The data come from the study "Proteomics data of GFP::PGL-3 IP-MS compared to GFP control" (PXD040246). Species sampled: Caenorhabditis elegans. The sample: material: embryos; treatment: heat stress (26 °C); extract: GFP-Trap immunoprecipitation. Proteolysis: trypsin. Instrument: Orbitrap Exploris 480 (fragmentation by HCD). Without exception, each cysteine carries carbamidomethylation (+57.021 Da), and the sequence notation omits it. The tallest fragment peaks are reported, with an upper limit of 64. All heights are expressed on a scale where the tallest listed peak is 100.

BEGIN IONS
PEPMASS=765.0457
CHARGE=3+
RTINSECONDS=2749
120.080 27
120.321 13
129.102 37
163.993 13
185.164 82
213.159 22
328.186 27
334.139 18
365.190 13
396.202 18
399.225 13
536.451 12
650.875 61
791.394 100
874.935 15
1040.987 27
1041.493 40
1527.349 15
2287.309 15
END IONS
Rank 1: VIDAFVEDKEENIPSIESMK, probability 0.90
Precursor error: -1.9 ppm; Cleavages seen: 4 of 19; Protein's organism: Caenorhabditis elegans
Peak labels: 791.394 y7, 396.202 y7(2+), 1040.987 y18(2+), 213.159 b2, 328.186 b3, 399.225 b4, 129.102 y1-18, 185.164 a2, 334.139 internal DAF, 120.080 Imm-F, 1041.493 y18(2+) 13C